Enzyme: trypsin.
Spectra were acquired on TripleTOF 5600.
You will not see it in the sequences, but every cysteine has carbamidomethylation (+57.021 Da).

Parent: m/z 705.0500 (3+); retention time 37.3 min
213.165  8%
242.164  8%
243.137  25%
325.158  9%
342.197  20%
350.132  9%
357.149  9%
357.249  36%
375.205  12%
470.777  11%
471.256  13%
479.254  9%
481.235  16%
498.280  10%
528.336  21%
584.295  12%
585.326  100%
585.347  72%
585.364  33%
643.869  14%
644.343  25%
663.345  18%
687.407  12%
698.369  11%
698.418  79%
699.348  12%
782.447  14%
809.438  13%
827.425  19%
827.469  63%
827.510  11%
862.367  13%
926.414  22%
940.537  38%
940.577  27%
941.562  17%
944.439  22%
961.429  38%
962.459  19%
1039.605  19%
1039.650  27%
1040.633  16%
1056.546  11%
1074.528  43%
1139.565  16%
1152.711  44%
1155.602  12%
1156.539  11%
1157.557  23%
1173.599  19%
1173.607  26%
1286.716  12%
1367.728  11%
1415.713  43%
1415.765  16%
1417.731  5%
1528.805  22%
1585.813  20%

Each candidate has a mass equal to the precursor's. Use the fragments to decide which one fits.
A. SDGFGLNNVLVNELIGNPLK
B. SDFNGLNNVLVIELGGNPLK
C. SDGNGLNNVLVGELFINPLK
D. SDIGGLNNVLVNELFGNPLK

Result: B, SDFNGLNNVLVIELGGNPLK.

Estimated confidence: 0.99
Fragment annotation: 585.33: y6; 698.42: y7; 827.47: y8; 1152.71: y11; 1074.53: b10; 1415.71: b13; 940.54: y9; 961.43: b9; 357.25: y3; 1528.81: b14; 1585.81: b15; 1039.61: y10; 1173.60: b11; 809.44: y8-H2O; 862.37: b8; 1155.60: b11-H2O; 470.78: y9++; 350.13: b3